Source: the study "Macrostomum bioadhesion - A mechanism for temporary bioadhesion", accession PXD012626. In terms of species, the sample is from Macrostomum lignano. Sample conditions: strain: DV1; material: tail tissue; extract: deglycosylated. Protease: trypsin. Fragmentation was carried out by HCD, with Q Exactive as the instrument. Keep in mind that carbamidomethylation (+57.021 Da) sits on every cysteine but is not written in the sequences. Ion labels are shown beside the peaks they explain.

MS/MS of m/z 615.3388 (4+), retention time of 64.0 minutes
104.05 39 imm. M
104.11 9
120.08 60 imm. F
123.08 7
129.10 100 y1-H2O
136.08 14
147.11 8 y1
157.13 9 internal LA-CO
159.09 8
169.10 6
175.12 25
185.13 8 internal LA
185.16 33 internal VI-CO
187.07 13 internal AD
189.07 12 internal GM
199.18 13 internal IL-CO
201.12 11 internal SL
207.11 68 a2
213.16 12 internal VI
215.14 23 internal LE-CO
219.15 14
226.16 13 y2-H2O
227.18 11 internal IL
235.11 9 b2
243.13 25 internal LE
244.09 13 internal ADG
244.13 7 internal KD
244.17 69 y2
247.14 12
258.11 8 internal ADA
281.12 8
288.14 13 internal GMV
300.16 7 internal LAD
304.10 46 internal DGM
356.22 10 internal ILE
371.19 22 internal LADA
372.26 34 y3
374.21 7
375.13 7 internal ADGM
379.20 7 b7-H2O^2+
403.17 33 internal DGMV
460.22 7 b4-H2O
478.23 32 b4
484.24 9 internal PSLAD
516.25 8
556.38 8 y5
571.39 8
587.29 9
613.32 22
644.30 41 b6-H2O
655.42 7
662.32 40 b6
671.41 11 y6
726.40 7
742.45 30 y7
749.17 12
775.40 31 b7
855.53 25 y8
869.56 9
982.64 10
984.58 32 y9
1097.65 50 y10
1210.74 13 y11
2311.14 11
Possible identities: {"SFKDPSLADGMVILELADAIKPK": 0.99}
Modified residues: none | Chemical formula: C111H184N26O34S | Precursor mass error: +2.9 ppm | Bond coverage: 14 of 22 | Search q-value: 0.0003 | Observed mass: 2457.326 Da